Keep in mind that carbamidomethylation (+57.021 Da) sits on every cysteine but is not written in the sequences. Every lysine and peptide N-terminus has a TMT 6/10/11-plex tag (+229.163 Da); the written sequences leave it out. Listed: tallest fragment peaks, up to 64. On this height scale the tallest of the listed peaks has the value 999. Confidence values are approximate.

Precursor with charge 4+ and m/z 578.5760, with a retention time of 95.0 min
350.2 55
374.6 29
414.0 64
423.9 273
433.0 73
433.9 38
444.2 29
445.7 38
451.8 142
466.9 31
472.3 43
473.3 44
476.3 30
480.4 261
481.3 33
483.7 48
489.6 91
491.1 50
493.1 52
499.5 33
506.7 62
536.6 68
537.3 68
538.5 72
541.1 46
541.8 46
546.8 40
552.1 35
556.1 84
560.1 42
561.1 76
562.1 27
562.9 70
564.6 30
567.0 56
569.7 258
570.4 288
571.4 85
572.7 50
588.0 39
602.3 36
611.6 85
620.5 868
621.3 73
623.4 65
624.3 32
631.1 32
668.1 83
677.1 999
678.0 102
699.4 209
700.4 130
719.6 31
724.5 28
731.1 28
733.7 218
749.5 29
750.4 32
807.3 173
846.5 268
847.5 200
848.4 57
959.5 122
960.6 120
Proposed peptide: LEVQFIITGTNHHSEK
Chance of being right: 0.99
Alternative assignments: none close
Modifications: only the fixed ones
Mass error: +0.5 ppm
Bonds covered: 6 of 15
Protein: Protein arginine N-methyltransferase 5 (PRMT5, O14744)
Residues: 260-275
Protein's organism: Homo sapiens
Observed mass: 2310.275 Da
Assigned peaks:
- 569.7: y8++
- 620.5: y9++
- 677.1: y10++
- 451.8: y10+++
- 733.7: y11++
- 489.6: y11+++
- 807.3: y12++
- 472.3: b2
- 699.4: b4
- 846.5: b5
- 423.9: b5++
- 959.5: b6
- 480.4: b6++
- 444.2: a2

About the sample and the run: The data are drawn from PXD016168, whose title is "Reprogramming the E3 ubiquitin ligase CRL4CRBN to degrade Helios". Sample organism: Homo sapiens. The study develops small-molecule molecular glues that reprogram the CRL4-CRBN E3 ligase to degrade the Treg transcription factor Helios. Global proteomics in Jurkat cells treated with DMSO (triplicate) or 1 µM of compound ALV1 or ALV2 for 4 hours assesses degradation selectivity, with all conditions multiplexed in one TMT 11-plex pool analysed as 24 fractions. Recorded for this sample: run type: fraction series; strain: Jurkat; material: cells; health: T-cell acute lymphoblastic leukemia cell line; time: 4 hours; tmt channels: vehicle (DMSO) x3, ALV1 1 µM, ALV2 1 µM; fraction: 6. Digestion enzyme: trypsin. The peptide ions were fragmented by CID; the mass spectrometer was Orbitrap Fusion Lumos. Fragment masses are of low resolution, good to about 0.5 m/z.